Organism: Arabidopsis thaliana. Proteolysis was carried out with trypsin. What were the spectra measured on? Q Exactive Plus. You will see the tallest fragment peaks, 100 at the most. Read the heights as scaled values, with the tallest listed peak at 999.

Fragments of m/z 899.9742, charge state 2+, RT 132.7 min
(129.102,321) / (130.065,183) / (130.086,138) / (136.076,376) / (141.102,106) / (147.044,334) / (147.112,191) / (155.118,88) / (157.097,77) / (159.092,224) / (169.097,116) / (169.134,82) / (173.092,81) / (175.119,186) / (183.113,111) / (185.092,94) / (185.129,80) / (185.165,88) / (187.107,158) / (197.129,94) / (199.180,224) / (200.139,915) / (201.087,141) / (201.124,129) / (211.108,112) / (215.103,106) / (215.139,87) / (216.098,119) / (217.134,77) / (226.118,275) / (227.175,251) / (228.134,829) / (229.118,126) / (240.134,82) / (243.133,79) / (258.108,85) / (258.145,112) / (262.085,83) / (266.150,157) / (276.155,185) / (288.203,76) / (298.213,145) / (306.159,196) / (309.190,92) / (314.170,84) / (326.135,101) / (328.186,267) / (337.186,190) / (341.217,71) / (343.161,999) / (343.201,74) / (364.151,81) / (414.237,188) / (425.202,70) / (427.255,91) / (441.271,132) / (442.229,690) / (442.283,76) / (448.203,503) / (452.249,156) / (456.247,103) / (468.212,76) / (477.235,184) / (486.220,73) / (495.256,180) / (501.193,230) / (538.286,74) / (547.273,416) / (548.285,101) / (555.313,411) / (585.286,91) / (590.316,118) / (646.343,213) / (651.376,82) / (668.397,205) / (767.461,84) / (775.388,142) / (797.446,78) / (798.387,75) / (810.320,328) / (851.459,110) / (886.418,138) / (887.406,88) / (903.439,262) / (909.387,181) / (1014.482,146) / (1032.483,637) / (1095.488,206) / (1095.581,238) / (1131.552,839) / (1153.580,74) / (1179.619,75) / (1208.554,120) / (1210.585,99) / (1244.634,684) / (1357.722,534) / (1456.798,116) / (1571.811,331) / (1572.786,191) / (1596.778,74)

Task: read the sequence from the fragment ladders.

Precursor m/z 899.9742, charge 2+, neutral mass 1797.934 Da.

The y series is read from the C-terminus and starts from water plus a proton (19.018):
y1 147.112: +128.094 = K
y2 276.155: +129.043 = E
y4 448.203: +172.048 = maybe D + G; order not shown
y5 547.273: +99.070 = V
y6 646.343: +99.070 = V
y7 775.388: +129.045 = E
y8 903.439: +128.051 = Q
y9 1032.483: +129.044 = E
y10 1131.552: +99.069 = V
y11 1244.634: +113.082 = L/I
y12 1357.722: +113.088 = L/I
y13 1456.798: +99.076 = V
y14 1571.811: +115.013 = D
Step from the last y ion to MH+: 227.13 = maybe A + R, or L/I + N, or Q + V; order not shown

From the N-terminus, the b series, with one proton (1.007) as its origin:
b2 228.134: +227.127 = maybe A + R, or L/I + N, or Q + V; order not shown
b3 343.161: +115.027 = D
b4 442.229: +99.068 = V
b5 555.313: +113.084 = L/I
b6 668.397: +113.084 = L/I
b7 767.461: +99.064 = V

Putting the steps together: [227.127 Da]DVLLVEQEVV[172.048 Da]EK. This is not a full sequence. Mass does not tell L from I, so L stands for either.

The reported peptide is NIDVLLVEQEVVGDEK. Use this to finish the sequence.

NI accounts for the 227.127 gap (calc. 227.127).
GD accounts for the 172.048 gap (calc. 172.048).
Calculated mass 1797.936 Da; observed 1797.934 Da.

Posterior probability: 99%
Peak identities: 147.112 = y1 | 276.155 = y2 | 448.203 = y4 | 547.273 = y5 | 646.343 = y6 | 775.388 = y7 | 903.439 = y8 | 1032.483 = y9 | 1131.552 = y10 | 1244.634 = y11 | 1357.722 = y12 | 1456.798 = y13 | 1571.811 = y14 | 228.134 = b2 | 343.161 = b3 | 442.229 = b4 | 555.313 = b5 | 668.397 = b6 | 767.461 = b7 | 129.102 = y1-H2O | 130.086 = y1-NH3 | 258.145 = y2-H2O | 886.418 = y8-NH3 | 1014.482 = y9-H2O | 211.108 = b2-NH3 | 326.135 = b3-NH3 | 425.202 = b4-NH3 | 538.286 = b5-NH3 | 651.376 = b6-NH3 | 200.139 = a2 | 414.237 = a4 | 157.097 = internal-VG | 187.107 = internal-DV-CO | 199.180 = internal-LL-CO | 201.124 = internal-ID-CO | 215.103 = internal-DV | 227.175 = internal-LL | 229.118 = internal-ID | 258.108 = internal-EQ | 328.186 = internal-IDV | 441.271 = internal-IDVL | 456.247 = internal-QEVV | 486.220 = internal-VEQE